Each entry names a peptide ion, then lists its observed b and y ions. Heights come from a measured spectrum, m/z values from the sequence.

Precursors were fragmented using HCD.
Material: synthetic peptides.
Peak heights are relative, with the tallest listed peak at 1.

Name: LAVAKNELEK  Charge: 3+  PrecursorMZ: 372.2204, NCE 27
501.2849: 1.000 [y(9)++]
416.2322: 0.810 [y(7)++]
831.4570: 0.780 [y(7)]
465.7664: 0.740 [y(8)++]
632.3250: 0.460 [y(5)]
760.4199: 0.400 [y(6)]
185.1284: 0.370 [b(2)]
147.1128: 0.300 [y(1)]
380.7136: 0.250 [y(6)++]
276.1554: 0.110 [y(2)]
389.2395: 0.100 [y(3)]
518.2820: 0.060 [y(4)]
726.4145: 0.040 [b(7)]

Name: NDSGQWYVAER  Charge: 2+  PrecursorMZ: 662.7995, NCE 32
823.4097: 1.000 [y(6)]
637.3304: 0.760 [y(5)]
1095.5217: 0.630 [y(9)]
230.0771: 0.620 [b(2)]
1008.4897: 0.560 [y(8)]
375.1987: 0.520 [y(3)]
474.2671: 0.400 [y(4)]
175.1190: 0.250 [y(1)]
951.4683: 0.200 [y(7)]
317.1092: 0.140 [b(3)]
304.1616: 0.110 [y(2)]
1210.5487: 0.060 [y(10)]
502.1892: 0.050 [b(5)]
688.2686: 0.050 [b(6)]
374.1306: 0.040 [b(4)]

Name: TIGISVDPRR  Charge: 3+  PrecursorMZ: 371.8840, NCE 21
450.2565: 1.000 [y(8)++]
214.6400: 0.320 [y(3)++]
215.1390: 0.120 [b(2)]
428.2728: 0.060 [y(3)]
365.2037: 0.040 [y(6)++]
506.7986: 0.040 [y(9)++]
175.1190: 0.020 [y(1)]
272.1605: 0.020 [b(3)]
421.7458: 0.020 [y(7)++]

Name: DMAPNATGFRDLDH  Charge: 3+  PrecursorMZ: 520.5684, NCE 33
156.0768: 1.000 [y(1)]
247.0747: 0.610 [b(2)]
621.7968: 0.540 [y(11)++]
573.2703: 0.230 [y(10)++]
657.3153: 0.170 [y(12)++]
516.2489: 0.120 [y(9)++]
271.1037: 0.090 [y(2)]
318.1118: 0.090 [b(3)]
859.4057: 0.090 [y(7)]
960.4534: 0.070 [y(8)]
384.1878: 0.060 [y(3)]
1031.4905: 0.060 [y(9)]
480.7303: 0.050 [y(8)++]
1145.5334: 0.050 [y(10)]
430.2065: 0.030 [y(7)++]
655.3158: 0.020 [y(5)]
722.8355: 0.010 [y(13)++]
802.3842: 0.010 [y(6)]

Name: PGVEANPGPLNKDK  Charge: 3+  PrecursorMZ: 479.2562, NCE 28
568.2725: 1.000 [b(6)]
714.4145: 0.983 [y(6)]
434.7480: 0.933 [y(8)++]
669.8542: 0.433 [y(13)++]
155.0815: 0.317 [b(2)]
357.7109: 0.317 [y(6)++]
868.4887: 0.267 [y(8)]
771.4359: 0.250 [y(7)]
383.1925: 0.217 [b(4)]
454.2296: 0.217 [b(5)]
147.1128: 0.200 [y(1)]
591.8093: 0.167 [y(11)++]
641.3435: 0.150 [y(12)++]
504.2776: 0.133 [y(4)]
722.3468: 0.133 [b(8)]
254.1499: 0.117 [b(3)]
645.3279: 0.117 [b(13)++]
262.1397: 0.067 [y(2)]
617.3617: 0.067 [y(5)]
386.2216: 0.033 [y(7)++]
390.2347: 0.017 [y(3)]
491.7694: 0.017 [y(9)++]

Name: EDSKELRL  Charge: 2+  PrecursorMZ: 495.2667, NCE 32
530.3297: 1.000 [y(4)]
429.7194: 0.710 [b(7)++]
373.2320: 0.690 [y(6)++]
401.2871: 0.490 [y(3)]
745.4567: 0.380 [y(6)]
430.7455: 0.250 [y(7)++]
658.4246: 0.240 [y(5)]
288.2030: 0.210 [y(2)]
329.7159: 0.160 [y(5)++]
245.0768: 0.110 [b(2)]
860.4836: 0.080 [y(7)]
132.1019: 0.040 [y(1)]
858.4316: 0.040 [b(7)]
589.2464: 0.030 [b(5)]
460.2038: 0.020 [b(4)]
332.1089: 0.010 [b(3)]
702.3304: 0.010 [b(6)]

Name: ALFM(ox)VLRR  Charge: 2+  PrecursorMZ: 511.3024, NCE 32
175.1190: 1.000 [y(1)]
185.1284: 0.273 [b(2)]
419.2418: 0.182 [y(6)++]
847.4858: 0.182 [b(7)]
332.1969: 0.091 [b(3)]

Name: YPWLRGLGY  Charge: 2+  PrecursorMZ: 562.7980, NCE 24
481.2664: 1.000 [y(8)++]
864.4727: 0.340 [y(7)]
432.7400: 0.240 [y(7)++]
261.1234: 0.160 [b(2)]
678.3933: 0.130 [y(6)]
961.5254: 0.100 [y(8)]
239.1026: 0.080 [y(2)]
443.7503: 0.080 [b(7)++]
472.2610: 0.070 [b(8)++]
565.3093: 0.070 [y(5)]
447.2027: 0.060 [b(3)]
886.4934: 0.060 [b(7)]
182.0812: 0.050 [y(1)]
943.5148: 0.030 [b(8)]
560.2867: 0.020 [b(4)]
716.3879: 0.020 [b(5)]
409.2082: 0.010 [y(4)]

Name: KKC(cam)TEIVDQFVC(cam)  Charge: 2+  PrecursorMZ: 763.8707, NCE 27
179.0485: 1.000 [y(1)]
674.8501: 0.900 [b(11)++]
625.3159: 0.860 [b(10)++]
278.1169: 0.810 [y(2)]
1249.6245: 0.470 [b(10)]
859.4706: 0.330 [b(7)]
1348.6930: 0.300 [b(11)]
551.7817: 0.290 [b(9)++]
1102.5562: 0.270 [b(9)]
760.4022: 0.250 [b(6)]
974.4976: 0.250 [b(8)]
425.1853: 0.190 [y(3)]
647.3181: 0.140 [b(5)]
553.2439: 0.110 [y(4)]
257.1972: 0.060 [b(2)]
668.2708: 0.060 [y(5)]
487.7524: 0.050 [b(8)++]
518.2755: 0.050 [b(4)]
767.3392: 0.050 [y(6)]
417.2278: 0.030 [b(3)]
430.2390: 0.020 [b(7)++]
880.4233: 0.020 [y(7)]
1398.6392: 0.010 [y(11)]